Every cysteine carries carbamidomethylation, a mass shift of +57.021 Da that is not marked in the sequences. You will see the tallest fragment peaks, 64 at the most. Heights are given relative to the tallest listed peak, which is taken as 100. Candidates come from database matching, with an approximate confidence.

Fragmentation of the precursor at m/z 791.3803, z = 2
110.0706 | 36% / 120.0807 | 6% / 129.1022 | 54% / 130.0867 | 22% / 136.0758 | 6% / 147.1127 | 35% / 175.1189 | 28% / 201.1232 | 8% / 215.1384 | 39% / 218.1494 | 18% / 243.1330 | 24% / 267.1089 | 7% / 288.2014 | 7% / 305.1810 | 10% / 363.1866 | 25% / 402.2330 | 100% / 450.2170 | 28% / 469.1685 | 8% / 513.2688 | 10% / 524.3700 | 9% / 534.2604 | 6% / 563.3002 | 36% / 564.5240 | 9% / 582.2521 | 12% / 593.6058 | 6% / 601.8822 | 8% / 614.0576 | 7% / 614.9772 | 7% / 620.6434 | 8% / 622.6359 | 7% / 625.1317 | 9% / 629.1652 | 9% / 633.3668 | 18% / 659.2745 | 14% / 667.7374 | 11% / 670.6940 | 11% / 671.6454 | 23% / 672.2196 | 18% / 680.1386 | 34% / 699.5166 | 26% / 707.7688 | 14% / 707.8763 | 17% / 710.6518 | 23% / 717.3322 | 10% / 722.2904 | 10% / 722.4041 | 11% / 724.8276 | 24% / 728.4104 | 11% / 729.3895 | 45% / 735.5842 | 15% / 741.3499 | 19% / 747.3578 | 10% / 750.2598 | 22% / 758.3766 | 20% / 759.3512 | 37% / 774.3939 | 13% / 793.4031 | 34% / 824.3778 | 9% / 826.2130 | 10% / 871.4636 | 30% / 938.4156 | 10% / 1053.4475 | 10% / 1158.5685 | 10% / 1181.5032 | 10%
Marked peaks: 147.1127 y1 +K | 218.1494 y2 +A | 305.1810 y3 +S | 402.2330 y4 +P | 758.3766 y7 +NNQ | 871.4636 y8 +L | 243.1330 b2 +LE | 824.3778 b7 | 938.4156 b8 +N | 129.1022 y1-H2O | 130.0867 y1-NH3 | 201.1232 y2-NH3 | 513.2688 y5-NH3 | 741.3499 y7-NH3 | 582.2521 b10-NH3++ | 215.1384 a2 | 469.1685 SDEH internal | 110.0706 imm(H)
Candidate sequences:
1) LESDEHLNNQPSAK (98%)
Modifications: none
Error: +1.9 ppm
Explained intensity: 39%
Bonds covered: 8 of 13
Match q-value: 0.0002
Protein: histidine--tRNA ligase (A0A3Q0KDC5)
Organism: Schistosoma mansoni
Measured neutral mass: 1580.746 Da
Order taken from the database: L1-E2, S3-H6, N9-Q10

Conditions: Taxon: Schistosoma mansoni. The study maps the proteins of the esophagus and gut of adult Schistosoma mansoni to find vaccine candidates targeted by protective immunity. Dissected esophageal fragments and male heads were compared by shotgun proteomics with the posterior third of the male body, used as a reference proteome for relative quantification. Recorded for this sample: material: male posterior third (back end); time: adult, 45 days after mouse infection; sex: male. Proteins were proteolysed with trypsin.